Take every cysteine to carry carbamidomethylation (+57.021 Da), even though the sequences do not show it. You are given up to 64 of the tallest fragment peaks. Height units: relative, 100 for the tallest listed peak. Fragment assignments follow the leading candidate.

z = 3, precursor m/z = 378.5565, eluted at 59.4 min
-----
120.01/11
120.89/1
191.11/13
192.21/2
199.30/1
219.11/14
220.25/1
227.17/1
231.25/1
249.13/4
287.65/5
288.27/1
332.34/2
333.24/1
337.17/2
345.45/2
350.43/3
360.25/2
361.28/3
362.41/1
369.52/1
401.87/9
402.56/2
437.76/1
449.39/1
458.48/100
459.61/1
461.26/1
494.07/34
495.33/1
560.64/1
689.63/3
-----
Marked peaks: y5 2+ 287.65, y6 +D 689.63, y8 2+ +LL 458.48, y9 2+ +A 494.07, b2 +FA 219.11, a2 191.11, y7 2+ or b7 2+ 401.87, immonium F 120.01
Interpretation: FALLDLEKGK
Certainty: secure
Modifications: none | Precursor error: -1.4 ppm | Intensity explained: 83% | Cleavages seen: 4 of 9 | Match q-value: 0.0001 | From protein: Myomesin-3 (Myom3, A2ABU4) | Location: 561-570 | Precursor neutral mass: 1132.648 Da | Order taken from the database: L6-K10

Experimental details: The analysed material came from Mus musculus. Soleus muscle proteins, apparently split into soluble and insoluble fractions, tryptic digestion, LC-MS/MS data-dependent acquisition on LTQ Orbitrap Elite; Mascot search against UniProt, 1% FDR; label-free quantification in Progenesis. Digestion was done with trypsin. Instrument: LTQ Orbitrap Elite, CID. Expect fragment mass errors of up to 0.5 m/z.